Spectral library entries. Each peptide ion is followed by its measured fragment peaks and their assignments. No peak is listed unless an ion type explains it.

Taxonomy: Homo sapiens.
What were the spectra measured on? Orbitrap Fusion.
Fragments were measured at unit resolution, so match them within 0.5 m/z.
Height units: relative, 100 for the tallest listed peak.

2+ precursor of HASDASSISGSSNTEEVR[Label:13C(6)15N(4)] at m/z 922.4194
- m/z 181.08 I 35 "a2"
- m/z 185.13 I 9 "y1"
- m/z 209.07 I 99 "b2"
- m/z 284.15 I 15 "y2"
- m/z 296.05 I 10 "b3"
- m/z 411.11 I 25 "b4"
- m/z 412.18 I 7 "b4 13C"
- m/z 413.15 I 10 "y3"
- m/z 482.07 I 14 "b5"
- m/z 551.16 I 8 "b6-H2O"
- m/z 569.25 I 11 "b6"
- m/z 638.25 I 14 "b7-H2O"
- m/z 656.19 I 18 "b7"
- m/z 751.23 I 11 "b8-H2O"
- m/z 769.35 I 7 "b8"
- m/z 856.36 I 9 "b9"
- m/z 913.54 I 100 "prec-H2O++"
- m/z 988.41 I 24 "y9"
- m/z 989.38 I 13 "y9 13C"
- m/z 1075.47 I 64 "y10"
- m/z 1076.46 I 17 "y10 13C"
- m/z 1188.52 I 19 "y11"
- m/z 1189.54 I 12 "y11 13C"
- m/z 1275.59 I 22 "y12"
- m/z 1276.49 I 15 "y12 13C"
- m/z 1362.54 I 38 "y13"
- m/z 1363.51 I 12 "y13 13C"
- m/z 1433.57 I 34 "y14"
- m/z 1434.63 I 18 "y14 13C"
- m/z 1548.61 I 18 "y15"
- m/z 1549.64 I 11 "y15 13C"
- m/z 1617.62 I 12 "y16-H2O"
- m/z 1618.50 I 10 "y16-H2O 13C"
- m/z 1635.67 I 60 "y16"
- m/z 1636.62 I 40 "y16 13C"
- m/z 1706.72 I 20 "y17"
- m/z 1707.57 I 11 "y17 13C"
ID confidence: high

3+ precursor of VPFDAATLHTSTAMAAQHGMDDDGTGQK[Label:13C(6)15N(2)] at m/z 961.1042
- m/z 169.16 I 36 "a2"
- m/z 197.10 I 28 "b2"
- m/z 340.23 I 20 "y3"
- m/z 441.26 I 19 "y4"
- m/z 459.24 I 23 "b4"
- m/z 498.33 I 70 "y5"
- m/z 585.06 I 71 "y11++"
- m/z 613.35 I 28 "y6"
- m/z 621.66 I 19 "b12++"
- m/z 657.15 I 23 "b13++"
- m/z 684.35 I 32 "y13++ or b7-H2O"
- m/z 722.59 I 19 "b14++"
- m/z 728.38 I 28 "y7"
- m/z 815.32 I 19 "b8"
- m/z 843.49 I 21 "y8"
- m/z 928.56 I 80 "y27+++"
- m/z 952.50 I 20 "b9"
- m/z 965.76 I 37 "y19++"
- m/z 1013.51 I 20 "y10-H2O"
- m/z 1014.43 I 23 "y10-NH3"
- m/z 1031.45 I 100 "y10"
- m/z 1032.55 I 61 "y10 13C"
- m/z 1090.78 I 37 "y21++"
- m/z 1168.46 I 83 "y11"
- m/z 1169.48 I 48 "y11 13C"
- m/z 1176.68 I 41 "y23++"
- m/z 1192.77 I 19 "b23++"
- m/z 1269.65 I 26 "y25++"
- m/z 1343.35 I 28 "y26++"
- m/z 1367.47 I 24 "y13"
- m/z 1569.70 I 20 "y15"
- m/z 1570.62 I 18 "y15 13C"
ID confidence: high

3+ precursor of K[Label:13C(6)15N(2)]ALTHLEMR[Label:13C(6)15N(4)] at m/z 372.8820
- m/z 110.09 I 100 "imm(H)"
- m/z 167.09 I 23 "y1-H2O"
- m/z 185.13 I 48 "y1"
- m/z 190.12 I 9 "b2-H2O"
- m/z 223.13 I 19 "y3++"
- m/z 298.16 I 14 "y2-H2O"
- m/z 303.22 I 6 "b3-H2O"
- m/z 316.16 I 56 "y2"
- m/z 348.27 I 48 "y5++"
- m/z 398.76 I 15 "y6++"
- m/z 427.14 I 9 "y3-H2O"
- m/z 445.18 I 35 "y3"
- m/z 446.15 I 7 "y3 13C"
- m/z 540.27 I 5 "y4-H2O"
- m/z 558.27 I 60 "y4"
- m/z 695.32 I 22 "y5"
- m/z 696.31 I 11 "y5 13C"
- m/z 796.33 I 27 "y6"
- m/z 797.33 I 8 "y6 13C"
ID confidence: high

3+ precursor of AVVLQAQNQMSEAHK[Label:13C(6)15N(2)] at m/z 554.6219
- m/z 143.08 I 100 "a2"
- m/z 155.05 I 22 "y1"
- m/z 171.12 I 71 "b2"
- m/z 242.16 I 29 "a3"
- m/z 270.20 I 27 "b3"
- m/z 274.16 I 12 "y2-H2O"
- m/z 292.22 I 23 "y2"
- m/z 363.20 I 19 "y3"
- m/z 492.34 I 13 "y4"
- m/z 576.53 I 9 "y10++"
- m/z 579.32 I 35 "y5"
- m/z 580.31 I 12 "y5 13C"
- m/z 631.47 I 28 "y11-H2O++"
- m/z 640.43 I 9 "y11++"
- m/z 710.40 I 30 "y6"
- m/z 711.32 I 12 "y6 13C"
- m/z 821.36 I 9 "y7-NH3"
- m/z 838.38 I 11 "y7"
- m/z 935.47 I 11 "y8-NH3 or b9-NH3"
- m/z 952.39 I 27 "y8 or b9"
- m/z 1063.50 I 14 "y9-NH3"
- m/z 1080.52 I 14 "y9"
- m/z 1081.50 I 8 "y9 13C"
- m/z 1151.55 I 33 "y10"
- m/z 1152.52 I 16 "y10 13C"
ID confidence: high